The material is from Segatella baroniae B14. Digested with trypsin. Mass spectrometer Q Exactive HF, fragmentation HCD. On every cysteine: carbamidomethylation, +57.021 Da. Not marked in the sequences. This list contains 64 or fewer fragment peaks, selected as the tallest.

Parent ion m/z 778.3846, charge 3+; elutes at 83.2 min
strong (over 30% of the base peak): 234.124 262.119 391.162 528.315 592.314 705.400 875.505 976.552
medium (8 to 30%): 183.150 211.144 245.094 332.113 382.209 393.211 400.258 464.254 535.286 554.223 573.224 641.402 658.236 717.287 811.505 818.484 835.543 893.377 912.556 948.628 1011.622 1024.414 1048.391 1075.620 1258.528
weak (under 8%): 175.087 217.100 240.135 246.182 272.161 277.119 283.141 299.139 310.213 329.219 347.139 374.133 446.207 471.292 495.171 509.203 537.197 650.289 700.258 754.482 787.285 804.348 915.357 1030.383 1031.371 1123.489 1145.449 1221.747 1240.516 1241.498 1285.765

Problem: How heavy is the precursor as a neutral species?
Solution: 2332.132 Da, obtained as 3 × (m/z − 1.00728).

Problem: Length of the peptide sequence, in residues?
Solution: The peptide is 21 residues long.

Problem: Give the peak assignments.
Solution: y2+ +VK = 246.182, y4+ +AM(ox) = 464.254, y5+ +A = 535.286, y6+ +G = 592.314, y7+ +I = 705.400, y8+ +L = 818.484, y9+ +G = 875.505, y10+ +T = 976.552, y11+ +V = 1075.620, y13+ +PI = 1285.765, b2+ +NF = 262.119, b3+ +E = 391.162, b4+ +Y = 554.223, b5+ +Y = 717.287, b8+ +SED = 1048.391, b9+ +P = 1145.449, b10+ +I = 1258.528, y3-CH4SO+ = 329.219, y4-CH4SO+ = 400.258, y5-CH4SO+ = 471.292, y6-CH4SO+ = 528.315, y7-CH4SO+ = 641.402, y8-CH4SO+ = 754.482, y9-CH4SO+ = 811.505, y10-CH4SO+ = 912.556, y11-CH4SO+ = 1011.622, b2-NH3+ = 245.094, b3-NH3+ = 374.133, b4-NH3+ = 537.197, b5-NH3+ = 700.258, b6-NH3+ = 787.285, b7-H2O+ = 915.357, b8-H2O+ = 1030.383, b8-NH3+ = 1031.371, b10-H2O+ = 1240.516, b10-NH3+ = 1241.498, a2+ = 234.124, internal PI-CO = 183.150, internal PI = 211.144, internal TGL = 272.161, internal FE = 277.119, internal PIV = 310.213, internal GAAM(ox) = 347.139, internal YSED = 495.171

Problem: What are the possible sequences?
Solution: {"NFEYYSEDPIVTGLIGAAM(ox)VK": 0.99}
Another precursor seems to contribute: LAGLKPVGVLMEVMNEDGTMAR/3 at m/z 777.73, with b9+ = 835.543, y8+ = 893.377, b10+ = 948.628, y9+ = 1024.414, y10+ = 1123.489